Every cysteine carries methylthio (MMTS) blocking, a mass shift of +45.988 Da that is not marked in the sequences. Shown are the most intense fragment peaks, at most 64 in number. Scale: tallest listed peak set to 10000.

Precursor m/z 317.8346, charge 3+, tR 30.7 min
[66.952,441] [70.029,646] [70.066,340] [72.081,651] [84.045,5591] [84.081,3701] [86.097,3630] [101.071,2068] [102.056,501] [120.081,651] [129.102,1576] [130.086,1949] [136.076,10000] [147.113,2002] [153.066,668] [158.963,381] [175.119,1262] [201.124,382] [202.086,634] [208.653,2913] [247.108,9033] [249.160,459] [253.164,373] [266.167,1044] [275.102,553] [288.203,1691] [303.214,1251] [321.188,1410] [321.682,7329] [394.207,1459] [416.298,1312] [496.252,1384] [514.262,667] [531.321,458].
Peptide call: EYQDLRK (good, 95%)
Theoretical neutral mass: 950.4821 Da
Share of listed intensity explained: 69%
Cleavages seen: 4 of 6
Organism: Saccharomyces cerevisiae
Precursor neutral mass: 950.482 Da
Fragment matches:
y1 147.113
y2 303.214
y3 416.298
y3++ 208.653
y4 531.321
y4++ 266.167
y1-H2O 129.102
y1-NH3 130.086
y5-H2O++ 321.188
y5-NH3++ 321.682
b2-H2O 275.102
a1 102.056
imm. E-H2O 84.045
imm. K-NH3 84.081
imm. L/I 86.097
imm. Q 101.071
imm. Y 136.076

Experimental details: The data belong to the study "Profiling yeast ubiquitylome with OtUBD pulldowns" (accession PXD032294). Sample from Saccharomyces cerevisiae. The sample: material: whole cell lysate, affinity pulldown eluate; medium: YPD; time: mid-exponential phase. Digested with trypsin. Acquisition instrument: Q Exactive.